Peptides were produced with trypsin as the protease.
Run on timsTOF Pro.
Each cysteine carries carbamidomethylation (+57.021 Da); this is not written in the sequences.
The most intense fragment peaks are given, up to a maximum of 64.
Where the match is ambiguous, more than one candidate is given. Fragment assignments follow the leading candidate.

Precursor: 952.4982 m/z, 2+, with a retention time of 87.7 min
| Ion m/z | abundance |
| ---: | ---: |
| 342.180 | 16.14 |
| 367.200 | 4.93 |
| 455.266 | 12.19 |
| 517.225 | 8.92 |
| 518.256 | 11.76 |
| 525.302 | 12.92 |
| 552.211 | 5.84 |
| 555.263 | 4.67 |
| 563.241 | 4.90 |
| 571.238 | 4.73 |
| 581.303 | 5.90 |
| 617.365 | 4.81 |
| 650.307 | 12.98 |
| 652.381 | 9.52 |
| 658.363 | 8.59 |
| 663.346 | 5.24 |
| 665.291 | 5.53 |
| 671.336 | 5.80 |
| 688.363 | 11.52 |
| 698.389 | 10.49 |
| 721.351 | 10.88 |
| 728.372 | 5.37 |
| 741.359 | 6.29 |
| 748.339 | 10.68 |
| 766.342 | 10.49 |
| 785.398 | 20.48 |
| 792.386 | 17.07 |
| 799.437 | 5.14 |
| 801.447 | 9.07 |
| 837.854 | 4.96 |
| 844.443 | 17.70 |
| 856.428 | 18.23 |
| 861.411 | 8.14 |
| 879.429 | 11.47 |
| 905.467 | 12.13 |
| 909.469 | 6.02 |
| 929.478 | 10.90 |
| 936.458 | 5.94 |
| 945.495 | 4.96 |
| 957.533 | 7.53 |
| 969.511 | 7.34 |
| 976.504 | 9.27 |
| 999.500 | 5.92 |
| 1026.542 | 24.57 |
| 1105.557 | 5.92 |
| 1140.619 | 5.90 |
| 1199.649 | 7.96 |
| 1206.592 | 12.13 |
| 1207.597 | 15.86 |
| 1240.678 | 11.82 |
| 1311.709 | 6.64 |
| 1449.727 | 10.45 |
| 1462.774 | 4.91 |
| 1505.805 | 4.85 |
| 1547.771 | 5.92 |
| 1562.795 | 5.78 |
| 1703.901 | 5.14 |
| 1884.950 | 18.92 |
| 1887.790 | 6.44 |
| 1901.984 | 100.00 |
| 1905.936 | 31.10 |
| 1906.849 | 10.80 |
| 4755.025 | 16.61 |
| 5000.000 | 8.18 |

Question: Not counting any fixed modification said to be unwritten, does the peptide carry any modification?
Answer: No.

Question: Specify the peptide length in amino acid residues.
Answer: Number of residues: 18.

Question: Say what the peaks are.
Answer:
650.307: y5
721.351: y6 +A
792.386: y7 +A
905.467: y8 +I
976.504: y9 +A
1105.557: y10 +E
1206.592: y11 +T
1449.727: y14 +GSV
1562.795: y15 +I
342.180: b3 +VNQ
455.266: b4 +I
698.389: b7 +GSV
799.437: b8 +T
999.500: b10 +EA
581.303: b6-H2O
1207.597: y11 iso1

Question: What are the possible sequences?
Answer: VNQIGSVTEAIAACIMAR [0.99]

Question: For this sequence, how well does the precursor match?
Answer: The m/z should be 952.4901 in theory, so the error is +8.6 ppm.